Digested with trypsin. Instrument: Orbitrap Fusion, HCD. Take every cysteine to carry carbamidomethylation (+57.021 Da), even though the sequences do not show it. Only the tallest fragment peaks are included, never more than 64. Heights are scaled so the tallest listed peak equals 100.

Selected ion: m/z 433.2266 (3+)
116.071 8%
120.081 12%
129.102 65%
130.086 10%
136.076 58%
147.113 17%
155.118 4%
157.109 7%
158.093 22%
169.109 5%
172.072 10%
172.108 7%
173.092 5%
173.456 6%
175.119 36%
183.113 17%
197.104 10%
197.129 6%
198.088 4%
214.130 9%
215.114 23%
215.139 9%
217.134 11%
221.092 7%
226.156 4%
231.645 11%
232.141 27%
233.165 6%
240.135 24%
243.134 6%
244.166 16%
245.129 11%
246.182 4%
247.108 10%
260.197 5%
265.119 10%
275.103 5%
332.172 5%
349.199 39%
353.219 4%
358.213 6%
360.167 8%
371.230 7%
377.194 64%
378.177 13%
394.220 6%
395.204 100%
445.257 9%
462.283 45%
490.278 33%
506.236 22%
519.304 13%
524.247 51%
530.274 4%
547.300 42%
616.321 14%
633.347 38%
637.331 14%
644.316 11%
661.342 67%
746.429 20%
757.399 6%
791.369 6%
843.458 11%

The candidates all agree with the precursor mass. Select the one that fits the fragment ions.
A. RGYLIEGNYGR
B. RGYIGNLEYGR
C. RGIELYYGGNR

B fits best. Count of matched b and y ions: 6 for A, 10 for B and 2 for C.

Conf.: very strong, 99%
Annotated peaks:
* 395.204 = y3
* 661.342 = b6
* 377.194 = b3
* 136.076 = Imm-Y
* 524.247 = y4
* 462.283 = a4
* 547.300 = b5
* 349.199 = a3
* 633.347 = a6
* 175.119 = y1
* 490.278 = b4
* 232.141 = y2
* 215.114 = y2-NH3
* 506.236 = y4-H2O
* 158.093 = y1-NH3
* 637.331 = y5
* 519.304 = a5
* 378.177 = y3-NH3
* 644.316 = b6-NH3
* 197.104 = b2-NH3
* 172.072 = internal GN
* 215.139 = internal LE-CO
* 214.130 = b2
* 360.167 = b3-NH3
* 157.109 = y1-H2O
* 221.092 = internal GY
* 757.399 = b7-NH3
* 243.134 = internal LE
* 791.369 = y7-NH3
* 530.274 = b5-NH3